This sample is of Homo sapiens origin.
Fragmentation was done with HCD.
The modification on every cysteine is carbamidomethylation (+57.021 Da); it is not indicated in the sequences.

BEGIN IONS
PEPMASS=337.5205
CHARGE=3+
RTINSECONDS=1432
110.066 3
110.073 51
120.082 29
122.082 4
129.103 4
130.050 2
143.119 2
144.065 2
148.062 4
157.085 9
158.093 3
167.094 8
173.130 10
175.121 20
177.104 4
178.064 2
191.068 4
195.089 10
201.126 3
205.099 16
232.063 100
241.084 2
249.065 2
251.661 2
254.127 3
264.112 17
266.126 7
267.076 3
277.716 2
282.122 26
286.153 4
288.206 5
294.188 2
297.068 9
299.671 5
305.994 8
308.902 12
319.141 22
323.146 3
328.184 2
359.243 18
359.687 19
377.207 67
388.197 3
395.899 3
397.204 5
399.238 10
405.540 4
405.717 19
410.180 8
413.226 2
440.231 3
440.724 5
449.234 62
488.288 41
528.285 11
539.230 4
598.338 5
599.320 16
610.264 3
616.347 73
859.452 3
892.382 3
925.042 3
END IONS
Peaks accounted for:
mz,ion
175.121,y1
288.206,y2
359.243,y3
488.288,y4
616.347,y5
377.207,y6²⁺
405.717,y7²⁺
449.234,y8²⁺
201.126,b2
158.093,y1-NH3
598.338,y5-H2O
599.320,y5-NH3
299.671,y5-H2O²⁺
397.204,y7-NH3²⁺
440.231,y8-H2O²⁺
440.724,y8-NH3²⁺
173.130,a2
167.094,int GH-CO
195.089,int GH
264.112,int SGH-H2O
266.126,int HQ
282.122,int SGH
410.180,int SGHQ
110.073,immonium H
Best candidate: ISGHQEALR - confident
Modifications: none
Calculated monoisotopic mass: 1009.5305 Da
Precursor mass error: +9.1 ppm
Matched intensity: 60%
Bond coverage: 8 of 8
Protein: Malonyl-CoA-acyl carrier protein transacylase, mitochondrial (MCAT, Q8IVS2)
Observed mass: 1009.540 Da
Order not fixed by the main ion series: none